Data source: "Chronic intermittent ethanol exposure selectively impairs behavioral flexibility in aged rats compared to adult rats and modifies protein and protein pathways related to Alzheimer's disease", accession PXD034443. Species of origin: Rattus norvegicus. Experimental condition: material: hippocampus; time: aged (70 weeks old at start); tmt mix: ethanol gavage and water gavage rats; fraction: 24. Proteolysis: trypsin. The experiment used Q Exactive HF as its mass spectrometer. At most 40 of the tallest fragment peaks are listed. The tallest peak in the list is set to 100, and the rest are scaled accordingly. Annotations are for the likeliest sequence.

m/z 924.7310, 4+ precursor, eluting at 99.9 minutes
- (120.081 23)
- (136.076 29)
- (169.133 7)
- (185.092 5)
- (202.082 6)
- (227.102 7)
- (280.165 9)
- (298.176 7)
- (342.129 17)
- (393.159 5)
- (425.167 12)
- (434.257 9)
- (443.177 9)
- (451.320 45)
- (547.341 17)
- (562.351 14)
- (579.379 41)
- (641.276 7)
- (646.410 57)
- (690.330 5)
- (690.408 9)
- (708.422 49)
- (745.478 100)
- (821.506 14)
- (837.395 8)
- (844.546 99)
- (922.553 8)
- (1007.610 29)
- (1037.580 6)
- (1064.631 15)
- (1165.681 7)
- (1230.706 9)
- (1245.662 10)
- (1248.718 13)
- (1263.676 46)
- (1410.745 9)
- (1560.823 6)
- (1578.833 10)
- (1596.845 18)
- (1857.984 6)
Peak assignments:
m/z 451.320: y1
m/z 579.379: y2
m/z 708.422: y3
m/z 821.506: y4
m/z 922.553: y5
m/z 1037.580: y6
m/z 1263.676: y8
m/z 1410.745: y9
m/z 434.257: b1
m/z 547.341: b2
m/z 646.410: b3
m/z 745.478: b4
m/z 844.546: b5
m/z 1007.610: b6
m/z 1064.631: b7
m/z 1165.681: b8
m/z 1596.845: b12
m/z 562.351: y2-NH3
m/z 690.408: y3-H2O
m/z 1245.662: y8-H2O
m/z 1248.718: b9-H2O
m/z 1578.833: b12-H2O
m/z 185.092: int(SP)
m/z 202.082: int(NS)
m/z 227.102: int(PE)
m/z 280.165: int(PVT-H2O)
m/z 298.176: int(PVT)
m/z 342.129: int(PED)
m/z 393.159: int(FMN)
m/z 443.177: int(PEDT)
m/z 690.330: int(PVTFMN)
m/z 120.081: imm. F
m/z 136.076: imm. Y
Candidates, best first: {"[+304.2071]-ELVVVYGTTENSPVTFMNFPEDTLEQK[+304.2071]": "near certain"}
Modified residues: a TMTpro tag on the N-terminus and a TMTpro tag on K27; Theoretical neutral mass: 3694.8937 Da; Precursor error: +0.3 ppm; Explained intensity: 93%; Cleavages seen: 17 of 26; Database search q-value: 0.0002; Order not fixed by the main ion series: T9-S12, P13-N18, P20-E21